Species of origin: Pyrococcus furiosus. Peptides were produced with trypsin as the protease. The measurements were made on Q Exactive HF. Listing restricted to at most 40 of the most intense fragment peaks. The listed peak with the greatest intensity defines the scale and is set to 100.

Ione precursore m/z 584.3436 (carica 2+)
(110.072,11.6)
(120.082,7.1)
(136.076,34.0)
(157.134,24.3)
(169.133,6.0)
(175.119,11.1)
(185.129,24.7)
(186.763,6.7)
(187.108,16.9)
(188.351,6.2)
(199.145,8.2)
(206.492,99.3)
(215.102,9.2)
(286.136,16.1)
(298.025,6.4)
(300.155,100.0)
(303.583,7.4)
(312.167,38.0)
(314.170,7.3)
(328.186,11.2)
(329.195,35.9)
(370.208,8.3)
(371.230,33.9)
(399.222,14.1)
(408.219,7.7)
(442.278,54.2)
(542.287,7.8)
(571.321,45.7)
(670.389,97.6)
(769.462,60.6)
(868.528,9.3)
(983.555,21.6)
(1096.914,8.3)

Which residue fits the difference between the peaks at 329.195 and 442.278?
The peaks are 113.083 apart, matching leucine or isoleucine (L/I) with residue mass 113.084.

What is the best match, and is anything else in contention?
LADVVVEIPGR, 0.99

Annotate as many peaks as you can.
157.13 (a2) | 175.12 (y1) | 185.13 (b2) | 187.11 (internal-DV-CO) | 199.15 (internal-VV) | 215.10 (internal-DV) | 300.16 (b3) | 312.17 (y3-NH3) | 314.17 (internal-DVV) | 328.19 (internal-VVE) | 329.20 (y3) | 371.23 (a4) | 399.22 (b4) | 442.28 (y4) | 571.32 (y5) | 670.39 (y6) | 769.46 (y7) | 868.53 (y8) | 983.56 (y9)

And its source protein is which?
3-hexulose-6-phosphate synthase (PF0220, Q8U472), residues 382 to 392; it is shared, with other genes numbering 1.

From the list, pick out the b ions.
b2, b3 and b4.

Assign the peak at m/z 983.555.
The signal at m/z 983.555 corresponds to y9, namely the last 9 residues (DVVVEIPGR), charge 1+.